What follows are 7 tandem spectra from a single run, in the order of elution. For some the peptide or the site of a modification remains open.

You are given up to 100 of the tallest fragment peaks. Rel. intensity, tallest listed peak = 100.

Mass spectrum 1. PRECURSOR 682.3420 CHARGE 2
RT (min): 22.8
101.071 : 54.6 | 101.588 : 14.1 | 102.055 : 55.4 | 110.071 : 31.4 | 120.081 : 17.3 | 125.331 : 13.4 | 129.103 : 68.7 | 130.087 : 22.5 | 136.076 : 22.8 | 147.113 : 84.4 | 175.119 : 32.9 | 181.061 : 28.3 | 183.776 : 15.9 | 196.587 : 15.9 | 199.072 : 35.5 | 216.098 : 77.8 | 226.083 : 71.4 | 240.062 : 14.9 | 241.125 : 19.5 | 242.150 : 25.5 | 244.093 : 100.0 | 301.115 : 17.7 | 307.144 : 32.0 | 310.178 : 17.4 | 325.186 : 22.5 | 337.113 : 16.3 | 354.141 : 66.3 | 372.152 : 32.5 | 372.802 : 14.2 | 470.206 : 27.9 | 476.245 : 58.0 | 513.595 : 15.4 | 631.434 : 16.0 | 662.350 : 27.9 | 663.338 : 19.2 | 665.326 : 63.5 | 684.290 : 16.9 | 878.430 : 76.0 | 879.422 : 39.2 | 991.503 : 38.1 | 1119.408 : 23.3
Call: ENQLSESVSQNK isolated at M+1 [confident, 99%]
Molecular formula: C54H91N17O24 | Intensity explained: 60% | Backbone bonds with an ion: 6 of 11 | Source protein: RUN domain-containing protein 3B (Rundc3b, Q6PDC0)
Labelled peaks: 147.113 (y1+ +K); 476.245 (y4+ +SQN); 662.350 (y6+ +SV); 878.430 (y8+ +SE); 991.503 (y9+ +L); 244.093 (b2+ +EN); 372.152 (b3+ +Q); 129.103 (y1-H2O+); 130.087 (y1-NH3+); 226.083 (b2-H2O+); 354.141 (b3-H2O+); 684.290 (b6-NH3+); 102.055 (a1+); 216.098 (a2+); 242.150 (internal-QL); 101.071 (imm(Q))

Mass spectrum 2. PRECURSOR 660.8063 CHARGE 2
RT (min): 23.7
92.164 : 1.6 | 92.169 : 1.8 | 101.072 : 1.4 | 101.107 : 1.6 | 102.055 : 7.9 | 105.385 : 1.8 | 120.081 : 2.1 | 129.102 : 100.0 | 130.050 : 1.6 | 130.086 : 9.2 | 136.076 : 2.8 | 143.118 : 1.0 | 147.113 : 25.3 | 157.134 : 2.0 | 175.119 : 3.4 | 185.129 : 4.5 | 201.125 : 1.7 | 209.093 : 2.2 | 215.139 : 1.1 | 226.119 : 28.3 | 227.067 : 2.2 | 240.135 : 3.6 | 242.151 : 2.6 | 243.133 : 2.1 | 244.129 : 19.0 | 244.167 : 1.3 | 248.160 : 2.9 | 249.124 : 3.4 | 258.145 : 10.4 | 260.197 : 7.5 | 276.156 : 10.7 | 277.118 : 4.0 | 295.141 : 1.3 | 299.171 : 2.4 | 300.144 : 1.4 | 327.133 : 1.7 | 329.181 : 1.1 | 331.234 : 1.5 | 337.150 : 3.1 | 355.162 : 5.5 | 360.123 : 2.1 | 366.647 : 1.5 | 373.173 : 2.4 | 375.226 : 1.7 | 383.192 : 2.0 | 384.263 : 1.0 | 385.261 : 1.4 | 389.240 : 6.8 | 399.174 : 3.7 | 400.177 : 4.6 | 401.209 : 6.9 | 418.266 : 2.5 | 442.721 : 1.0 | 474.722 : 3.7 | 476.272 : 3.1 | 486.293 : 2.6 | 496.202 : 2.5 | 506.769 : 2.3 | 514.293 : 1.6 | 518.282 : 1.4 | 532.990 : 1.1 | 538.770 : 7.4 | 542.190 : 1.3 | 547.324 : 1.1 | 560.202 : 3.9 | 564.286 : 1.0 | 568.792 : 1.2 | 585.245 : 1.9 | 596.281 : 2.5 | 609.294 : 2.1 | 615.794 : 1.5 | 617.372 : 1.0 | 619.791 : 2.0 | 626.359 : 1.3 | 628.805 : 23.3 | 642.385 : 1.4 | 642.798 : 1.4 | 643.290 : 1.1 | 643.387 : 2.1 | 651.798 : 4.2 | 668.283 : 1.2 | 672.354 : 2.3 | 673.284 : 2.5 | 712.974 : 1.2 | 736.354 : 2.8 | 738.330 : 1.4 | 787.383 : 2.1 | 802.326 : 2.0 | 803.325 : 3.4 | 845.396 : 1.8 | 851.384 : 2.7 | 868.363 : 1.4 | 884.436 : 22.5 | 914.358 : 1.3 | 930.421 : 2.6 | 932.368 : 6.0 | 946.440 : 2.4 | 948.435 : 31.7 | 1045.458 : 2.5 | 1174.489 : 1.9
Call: TVTEQN(-17.03)M(+15.99)EIEK [unlikely, 35%]; or TVTEQ(-17.03)NM(+15.99)EIEK [unlikely, 20%]; or none of these [possible, 45%]
Too few site-determining ions to place the modification firmly.
Labelled peaks (best match): 147.113 (y1+ +K); 276.156 (y2+ +E); 389.240 (y3+ +I); 518.282 (y4+ +E); 201.125 (b2+ +TV); 803.325 (b7+); 932.368 (b8+ +E); 1045.458 (b9+ +I); 1174.489 (b10+ +E); 129.102 (y1-H2O+); 130.086 (y1-NH3+); 258.145 (y2-H2O+); 914.358 (b8-H2O+); 628.805 (precursor-CH4SO++); 651.798 (precursor-H2O++); 101.072 (imm(Q)); 101.107 (imm(K)); 102.055 (imm(E))

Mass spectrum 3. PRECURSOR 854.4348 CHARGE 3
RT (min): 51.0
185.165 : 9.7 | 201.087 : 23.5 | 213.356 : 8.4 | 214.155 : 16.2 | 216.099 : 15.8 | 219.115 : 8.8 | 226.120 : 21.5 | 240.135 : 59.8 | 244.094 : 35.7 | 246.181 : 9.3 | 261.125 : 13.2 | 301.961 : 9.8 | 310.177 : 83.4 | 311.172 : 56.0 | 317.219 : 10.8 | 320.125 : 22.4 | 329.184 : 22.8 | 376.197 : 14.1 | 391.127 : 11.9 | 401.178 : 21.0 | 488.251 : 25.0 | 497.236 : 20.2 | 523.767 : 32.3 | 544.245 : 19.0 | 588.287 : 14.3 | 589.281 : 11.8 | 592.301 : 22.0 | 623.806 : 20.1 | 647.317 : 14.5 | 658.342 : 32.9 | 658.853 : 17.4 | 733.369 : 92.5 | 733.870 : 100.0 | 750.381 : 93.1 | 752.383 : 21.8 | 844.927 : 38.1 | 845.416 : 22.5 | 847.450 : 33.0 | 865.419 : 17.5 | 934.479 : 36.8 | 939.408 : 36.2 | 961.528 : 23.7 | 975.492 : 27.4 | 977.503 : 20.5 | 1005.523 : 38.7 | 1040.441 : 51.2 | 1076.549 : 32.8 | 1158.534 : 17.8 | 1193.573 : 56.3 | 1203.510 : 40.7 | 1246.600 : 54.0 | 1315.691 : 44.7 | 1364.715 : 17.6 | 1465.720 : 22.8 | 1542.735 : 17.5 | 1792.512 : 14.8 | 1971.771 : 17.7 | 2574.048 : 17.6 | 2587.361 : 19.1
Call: APAAPAAAEPQAEAPAAAASSEQSVAVK [probable, 90%]
Molecular formula: C109H177N31O40 | Mass error: +2.2 ppm | Intensity explained: 33% | Backbone bonds with an ion: 11 of 27 | Source protein: Brain acid soluble protein 1 (Basp1, Q91XV3)
Labelled peaks: 246.181 (y2+ +VK); 317.219 (y3+ +A); 847.450 (y8+); 934.479 (y9+ +S); 1005.523 (y10+ +A); 1076.549 (y11+ +A); 1315.691 (y14+ +PAA); 658.342 (y14++); 240.135 (b3+ +APA); 311.172 (b4+ +A); 750.381 (b9+); 975.492 (b11+ +PQ); 1246.600 (b14+ +AEA); 1158.534 (b13-NH3+); 497.236 (internal-PQAEA)

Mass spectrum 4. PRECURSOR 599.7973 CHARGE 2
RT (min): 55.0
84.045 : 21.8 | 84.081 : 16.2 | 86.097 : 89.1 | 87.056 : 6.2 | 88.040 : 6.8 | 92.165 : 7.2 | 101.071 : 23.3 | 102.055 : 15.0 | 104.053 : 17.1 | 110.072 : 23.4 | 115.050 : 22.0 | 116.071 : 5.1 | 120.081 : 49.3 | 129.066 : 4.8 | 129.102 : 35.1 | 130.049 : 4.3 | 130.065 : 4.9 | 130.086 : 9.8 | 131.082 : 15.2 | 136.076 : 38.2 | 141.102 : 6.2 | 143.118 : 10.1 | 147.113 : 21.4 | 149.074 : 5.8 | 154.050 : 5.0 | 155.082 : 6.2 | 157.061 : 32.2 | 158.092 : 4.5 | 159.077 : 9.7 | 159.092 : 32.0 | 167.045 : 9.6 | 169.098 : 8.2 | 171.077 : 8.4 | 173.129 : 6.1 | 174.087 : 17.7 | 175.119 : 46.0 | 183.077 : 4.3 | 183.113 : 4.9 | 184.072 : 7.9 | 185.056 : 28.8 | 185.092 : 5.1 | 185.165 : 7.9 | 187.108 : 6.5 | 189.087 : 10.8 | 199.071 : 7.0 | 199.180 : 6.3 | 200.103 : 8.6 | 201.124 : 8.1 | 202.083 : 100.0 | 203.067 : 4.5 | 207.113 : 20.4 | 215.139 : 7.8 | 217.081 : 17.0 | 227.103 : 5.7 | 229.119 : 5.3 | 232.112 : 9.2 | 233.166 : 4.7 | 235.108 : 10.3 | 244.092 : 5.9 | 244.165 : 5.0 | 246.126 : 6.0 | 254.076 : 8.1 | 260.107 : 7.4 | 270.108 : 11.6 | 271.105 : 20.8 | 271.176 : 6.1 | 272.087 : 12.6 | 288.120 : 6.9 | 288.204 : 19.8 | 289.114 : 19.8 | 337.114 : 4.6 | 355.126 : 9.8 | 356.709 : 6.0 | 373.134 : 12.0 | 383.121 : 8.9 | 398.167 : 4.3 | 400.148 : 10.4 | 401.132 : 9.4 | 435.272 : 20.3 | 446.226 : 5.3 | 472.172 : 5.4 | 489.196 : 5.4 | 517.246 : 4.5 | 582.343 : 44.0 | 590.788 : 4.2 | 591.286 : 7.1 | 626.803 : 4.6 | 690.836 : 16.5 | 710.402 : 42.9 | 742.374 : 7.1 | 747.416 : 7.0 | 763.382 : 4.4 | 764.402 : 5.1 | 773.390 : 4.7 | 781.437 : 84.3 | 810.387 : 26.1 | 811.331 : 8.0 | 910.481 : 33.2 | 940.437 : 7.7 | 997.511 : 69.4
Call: SNSEAQFFLR [confident, 99%]
Molecular formula: C53H79N15O17 | Mass error: +1.8 ppm | Intensity explained: 57% | Backbone bonds with an ion: 8 of 9 | Source protein: Contactin-associated protein 1 (Cntnap1, O54991)
Labelled peaks: 175.119 (y1+ +R); 288.204 (y2+ +L); 435.272 (y3+ +F); 582.343 (y4+ +F); 710.402 (y5+ +Q); 781.437 (y6+ +A); 910.481 (y7+ +E); 997.511 (y8+ +S); 202.083 (b2+ +SN); 289.114 (b3+ +S); 489.196 (b5+ +EA); 158.092 (y1-NH3+); 271.176 (y2-NH3+); 184.072 (b2-H2O+); 185.056 (b2-NH3+); 271.105 (b3-H2O+); 272.087 (b3-NH3+); 400.148 (b4-H2O+); 401.132 (b4-NH3+); 472.172 (b5-NH3+); 174.087 (a2+); 590.788 (precursor-H2O++); 591.286 (precursor-NH3++); 189.087 (internal-SE-CO); 199.071 (internal-SE-H2O); 200.103 (internal-AQ); 217.081 (internal-SE); 270.108 (internal-SEA-H2O); 288.120 (internal-SEA); 84.045 (imm(E-H2O)); 86.097 (imm(L/I)); 87.056 (imm(N)); 101.071 (imm(Q)); 102.055 (imm(E)); 120.081 (imm(F))

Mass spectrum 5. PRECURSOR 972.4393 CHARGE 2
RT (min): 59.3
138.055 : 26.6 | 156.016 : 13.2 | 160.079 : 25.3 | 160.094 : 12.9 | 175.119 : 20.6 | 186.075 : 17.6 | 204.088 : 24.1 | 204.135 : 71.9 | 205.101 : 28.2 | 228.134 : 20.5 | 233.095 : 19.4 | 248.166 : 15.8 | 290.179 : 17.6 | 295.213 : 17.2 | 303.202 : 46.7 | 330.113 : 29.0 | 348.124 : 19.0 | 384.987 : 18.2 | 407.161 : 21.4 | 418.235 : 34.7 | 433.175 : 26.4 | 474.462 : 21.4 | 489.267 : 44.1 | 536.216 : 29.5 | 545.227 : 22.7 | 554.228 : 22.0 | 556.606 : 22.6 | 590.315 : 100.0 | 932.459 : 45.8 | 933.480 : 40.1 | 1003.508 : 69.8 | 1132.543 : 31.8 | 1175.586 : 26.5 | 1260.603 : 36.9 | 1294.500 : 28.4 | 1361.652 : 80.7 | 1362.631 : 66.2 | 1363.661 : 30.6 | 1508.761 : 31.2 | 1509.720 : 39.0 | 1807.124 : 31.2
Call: MTDSFTEQADQVTADVGK isolated at M+1 [likely, 75%]; or MTDSFTEQ(+0.98)ADQVTADVGK [unlikely, 10%]
The extra dalton could be deamidation or an isotope peak.
Source protein: Dihydropteridine reductase (Qdpr, Q8BVI4)
Labelled peaks (best match): 204.135 (y2+ +GK); 303.202 (y3+ +V); 418.235 (y4+ +D); 489.267 (y5+ +A); 590.315 (y6+ +T); 932.459 (y9+ +DQV); 1003.508 (y10+ +A); 1260.603 (y12+ +EQ); 1361.652 (y13+ +T); 233.095 (b2+ +MT); 348.124 (b3+ +D); 330.113 (b3-H2O+); 205.101 (a2+); 228.134 (internal-QV)

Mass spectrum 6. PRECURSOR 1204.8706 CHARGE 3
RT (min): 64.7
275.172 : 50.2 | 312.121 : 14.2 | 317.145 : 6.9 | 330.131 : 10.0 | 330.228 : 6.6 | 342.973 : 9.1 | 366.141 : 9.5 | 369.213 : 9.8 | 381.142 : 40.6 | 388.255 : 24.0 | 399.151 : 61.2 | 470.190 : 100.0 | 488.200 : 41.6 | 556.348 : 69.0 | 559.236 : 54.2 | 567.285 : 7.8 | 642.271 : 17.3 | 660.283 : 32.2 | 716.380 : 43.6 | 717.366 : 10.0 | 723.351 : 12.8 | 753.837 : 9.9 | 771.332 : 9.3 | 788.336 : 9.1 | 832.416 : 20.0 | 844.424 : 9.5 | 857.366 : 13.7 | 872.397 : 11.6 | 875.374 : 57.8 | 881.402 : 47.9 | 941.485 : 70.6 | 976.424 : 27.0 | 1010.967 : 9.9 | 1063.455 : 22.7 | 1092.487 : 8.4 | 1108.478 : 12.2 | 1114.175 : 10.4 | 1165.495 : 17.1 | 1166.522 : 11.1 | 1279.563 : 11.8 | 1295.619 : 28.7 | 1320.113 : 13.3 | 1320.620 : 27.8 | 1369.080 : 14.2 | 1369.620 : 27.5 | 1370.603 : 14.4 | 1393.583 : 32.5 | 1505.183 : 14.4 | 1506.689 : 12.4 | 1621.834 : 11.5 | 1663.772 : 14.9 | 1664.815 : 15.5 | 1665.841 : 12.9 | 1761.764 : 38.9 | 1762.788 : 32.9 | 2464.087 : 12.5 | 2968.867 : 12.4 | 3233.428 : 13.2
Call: SPDTSAYC(+57.02)YETMEKITKTPQASTYSYETSDR isolated at M+2 [possible, 55%]; or none of these [possible, 45%]
Labelled peaks: 857.366 (y7+); 1279.563 (y11+); 488.200 (b5+); 559.236 (b6+ +A); 1166.522 (b20++); 470.190 (b5-H2O+)

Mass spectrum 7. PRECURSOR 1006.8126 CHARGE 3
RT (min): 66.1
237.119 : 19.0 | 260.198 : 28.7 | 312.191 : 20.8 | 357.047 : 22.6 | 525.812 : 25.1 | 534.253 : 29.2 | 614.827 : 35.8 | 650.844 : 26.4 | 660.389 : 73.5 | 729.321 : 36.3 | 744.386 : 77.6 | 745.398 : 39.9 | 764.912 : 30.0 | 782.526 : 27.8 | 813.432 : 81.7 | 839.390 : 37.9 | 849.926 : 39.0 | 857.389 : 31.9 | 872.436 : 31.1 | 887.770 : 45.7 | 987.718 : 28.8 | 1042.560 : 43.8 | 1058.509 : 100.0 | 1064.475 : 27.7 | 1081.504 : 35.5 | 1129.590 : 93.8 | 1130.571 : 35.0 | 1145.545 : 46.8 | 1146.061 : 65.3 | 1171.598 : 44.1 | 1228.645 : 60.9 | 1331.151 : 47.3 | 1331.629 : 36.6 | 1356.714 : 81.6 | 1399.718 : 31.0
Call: VGDSPC(+57.02)IGAGGYADN(+0.98)NLGAVSTTGHGESILK [possible, 45%]; or VGDSPC(+57.02)IGAGGYADNN(+0.98)LGAVSTTGHGESILK [possible, 40%]; or none of these [unlikely, 15%]
Too few site-determining ions to place the modification firmly.
Source protein: Isoaspartyl peptidase/L-asparaginase (Asrgl1, Q8C0M9)
Labelled peaks (best match): 260.198 (y2+ +LK); 1042.560 (y10+); 1129.590 (y11+ +S); 1228.645 (y12+ +V); 614.827 (y12++); 1356.714 (y14+ +GA); 849.926 (y17++ +N(+0.98)NL); 1081.504 (y22++); 1145.545 (y24++ +GA); 729.321 (b7+); 857.389 (b9+ +GA)

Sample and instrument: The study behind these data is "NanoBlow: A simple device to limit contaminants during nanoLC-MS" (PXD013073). Sample species: Mus musculus. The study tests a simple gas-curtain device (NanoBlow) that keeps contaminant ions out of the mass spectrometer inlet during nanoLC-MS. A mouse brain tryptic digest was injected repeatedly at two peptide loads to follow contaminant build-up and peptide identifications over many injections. Whole mouse brain lysed in SDC, reduced/alkylated, trypsin digested, HLB-SPE cleanup; Easy-nLC 1000 with 7 cm C18-AQ column, 12 or 120 min gradients, Q Exactive positive mode, top-15 DDA HCD. Recorded for this sample: material: brain tryptic digest; dose: 100 ng peptide injected. Digestion protease: trypsin. Measured on Q Exactive (HCD).